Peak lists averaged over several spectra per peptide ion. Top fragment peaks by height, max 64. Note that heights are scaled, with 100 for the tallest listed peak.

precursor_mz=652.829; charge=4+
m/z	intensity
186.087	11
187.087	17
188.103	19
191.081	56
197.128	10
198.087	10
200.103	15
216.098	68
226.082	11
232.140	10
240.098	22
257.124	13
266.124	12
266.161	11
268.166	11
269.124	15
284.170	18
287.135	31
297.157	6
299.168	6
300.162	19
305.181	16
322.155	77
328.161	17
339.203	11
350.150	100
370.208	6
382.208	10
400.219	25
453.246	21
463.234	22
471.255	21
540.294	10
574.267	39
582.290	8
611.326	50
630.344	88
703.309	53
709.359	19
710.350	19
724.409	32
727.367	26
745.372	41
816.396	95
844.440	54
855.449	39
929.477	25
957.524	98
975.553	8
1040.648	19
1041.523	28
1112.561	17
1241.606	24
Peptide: NTALAQQIANEGGVEAWMIAQQHK 0.99
Formula: C112H178N34O36S
Explained intensity: 36%
Protein: Sulfate adenylyltransferase subunit 1 (cysN, P23845)
Location: 2-25
Protein's organism: Escherichia coli
Identified fragments:
186.087	11	?
187.087	17	?
188.103	19	a2
191.081	56	?
197.128	10	?
198.087	10	b2-H2O
200.103	15	?
216.098	68	b2
226.082	11	?
232.140	10	?
240.098	22	?
257.124	13	?
266.124	12	?
266.161	11	y2-H2O
268.166	11	?
269.124	15	b3-H2O
284.170	18	y2
287.135	31	b3
297.157	6	?
299.168	6	internal IAN
300.162	19	?
305.181	16	?
322.155	77	?
328.161	17	internal AQQ
339.203	11	?
350.150	100	?
370.208	6	internal QQI
382.208	10	b4-H2O
400.219	25	b4
453.246	21	b5-H2O
463.234	22	?
471.255	21	b5
540.294	10	y4
574.267	39	?
582.290	8	b6-NH3
611.326	50	y5
630.344	88	?
703.309	53	?
709.359	19	b7-H2O
710.350	19	b7-NH3
724.409	32	y6
727.367	26	b7
745.372	41	?
816.396	95	?
844.440	54	?
855.449	39	y7
929.477	25	?
957.524	98	?
975.553	8	?
1040.648	19	?
1041.523	28	y8
1112.561	17	y9
1241.606	24	y10

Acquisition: The analysed material came from Escherichia coli. The data were collected using HCD fragmentation.